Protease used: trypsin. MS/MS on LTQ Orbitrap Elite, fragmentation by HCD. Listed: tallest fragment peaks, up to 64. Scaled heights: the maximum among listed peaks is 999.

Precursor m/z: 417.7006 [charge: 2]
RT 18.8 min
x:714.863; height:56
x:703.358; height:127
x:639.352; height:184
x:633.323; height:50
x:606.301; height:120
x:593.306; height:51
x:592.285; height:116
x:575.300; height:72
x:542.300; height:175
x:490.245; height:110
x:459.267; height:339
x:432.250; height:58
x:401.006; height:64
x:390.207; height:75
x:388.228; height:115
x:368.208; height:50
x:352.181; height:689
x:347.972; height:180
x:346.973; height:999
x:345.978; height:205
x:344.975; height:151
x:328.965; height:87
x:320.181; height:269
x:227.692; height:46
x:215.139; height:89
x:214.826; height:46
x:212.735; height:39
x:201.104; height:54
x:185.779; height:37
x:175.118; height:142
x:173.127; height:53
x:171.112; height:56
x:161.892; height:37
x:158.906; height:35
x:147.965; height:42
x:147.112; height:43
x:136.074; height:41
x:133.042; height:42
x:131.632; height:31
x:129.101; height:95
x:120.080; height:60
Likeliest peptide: MPM[+15.9949]AGGVR
Chance of being right: 99%
Could also be: none close
Mods: oxidation on M3
Formula: C33H59N11O10S2
Calculated monoisotopic mass: 833.3888 Da
Precursor mass error: -2.6 ppm
Share of listed intensity explained: 42%
Cleavages seen: 5 of 7
Measured neutral mass: 833.387 Da
Order not shown by the fragments: G5-V7
Identified fragments:
175.12 y1
388.23 y4
459.27 y5
606.30 y6
703.36 y7
352.18 y7 2+
542.30 y6-CH4SO
639.35 y7-CH4SO
320.18 y7-CH4SO 2+
201.10 a2